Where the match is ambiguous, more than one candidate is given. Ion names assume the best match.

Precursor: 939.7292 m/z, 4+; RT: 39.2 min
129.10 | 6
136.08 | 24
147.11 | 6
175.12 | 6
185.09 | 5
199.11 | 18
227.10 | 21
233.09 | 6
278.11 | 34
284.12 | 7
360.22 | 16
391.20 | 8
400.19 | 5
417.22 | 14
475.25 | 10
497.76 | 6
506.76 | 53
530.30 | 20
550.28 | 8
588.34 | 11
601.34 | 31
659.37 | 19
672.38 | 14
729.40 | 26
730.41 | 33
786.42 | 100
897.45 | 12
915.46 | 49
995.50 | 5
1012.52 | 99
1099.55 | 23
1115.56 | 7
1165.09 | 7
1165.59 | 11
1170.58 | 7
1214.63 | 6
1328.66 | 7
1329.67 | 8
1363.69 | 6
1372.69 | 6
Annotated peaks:
mz,ion
136.08,imm Y
175.12,y1
185.09,int(SP)
199.11,int(PE-CO)
227.10,int(PE)
278.11,b2
284.12,int(PEG)
391.20,b3
400.19,y3-NH3
417.22,y3
497.76,y10-H2O²⁺
506.76,y10²⁺
530.30,y4
550.28,y11²⁺
601.34,y5
672.38,y6
729.40,y7
786.42,y8
897.45,y9-H2O
915.46,y9
995.50,y10-NH3
1012.52,y10
1099.55,y11
1115.56,b21²⁺
1165.09,b22²⁺
1165.59,b22²⁺ iso1
1170.58,y12
1214.63,b23²⁺
1328.66,y14
1329.67,y14 iso1
1363.69,b27-H2O²⁺
1372.69,b27²⁺
Peptide candidates: {"YNLTSEAKAALDNVKSGSH[+15.9949]VQVVGTASPEGGAALNQR": "30%", "none of these": "70%"}
Neutral mass: 3754.888 Da

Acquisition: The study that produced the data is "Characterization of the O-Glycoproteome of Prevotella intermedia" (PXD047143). The sample analysed here came from Prevotella intermedia ATCC 25611 = DSM 20706. Prevotella intermedia was fractionated into membrane, soluble, detergent-extracted inner membrane and outer membrane vesicle samples to characterise its O-glycoproteome. Some membrane and vesicle samples were partially deglycosylated with trifluoromethanesulfonic acid. Proteins were separated by SDS-PAGE into 12 gel segments, digested and analysed by LC-MS/MS. Digestion of the proteins employed trypsin. The mass spectrometer used for acquisition was Orbitrap Fusion Lumos.